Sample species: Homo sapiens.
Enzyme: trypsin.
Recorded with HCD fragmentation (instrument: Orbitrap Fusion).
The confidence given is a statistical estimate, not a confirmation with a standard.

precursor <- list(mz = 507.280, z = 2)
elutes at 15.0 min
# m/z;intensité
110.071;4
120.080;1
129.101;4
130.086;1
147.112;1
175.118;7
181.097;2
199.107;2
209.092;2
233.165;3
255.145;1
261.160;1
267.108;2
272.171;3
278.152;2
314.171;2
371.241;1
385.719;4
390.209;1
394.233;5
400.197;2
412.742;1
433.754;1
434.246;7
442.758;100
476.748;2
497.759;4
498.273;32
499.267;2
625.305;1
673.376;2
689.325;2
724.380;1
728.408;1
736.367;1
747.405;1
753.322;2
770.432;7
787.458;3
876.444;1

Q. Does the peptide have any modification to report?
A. No reportable modification.

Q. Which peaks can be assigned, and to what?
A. 175.118: y1 +R | 272.171: y2 +P | 371.241: y3 +V | 787.458: y6 +PYR | 394.233: y6 2+ | 442.758: y7 2+ +P | 255.145: y2-NH3 | 673.376: y5-NH3 | 770.432: y6-NH3 | 385.719: y6-NH3 2+ | 434.246: y7-NH3 2+ | 209.092: b2-H2O | 625.305: b5-H2O | 724.380: b6-H2O | 199.107: a2 | 498.273: precursor-H2O 2+

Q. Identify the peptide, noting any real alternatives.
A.
  EPPYRVPR: 99%

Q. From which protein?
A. Matrin-3 (MATR3, P43243), residues 168 to 175.

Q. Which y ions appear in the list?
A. y1, y2, y3, y6 and y7.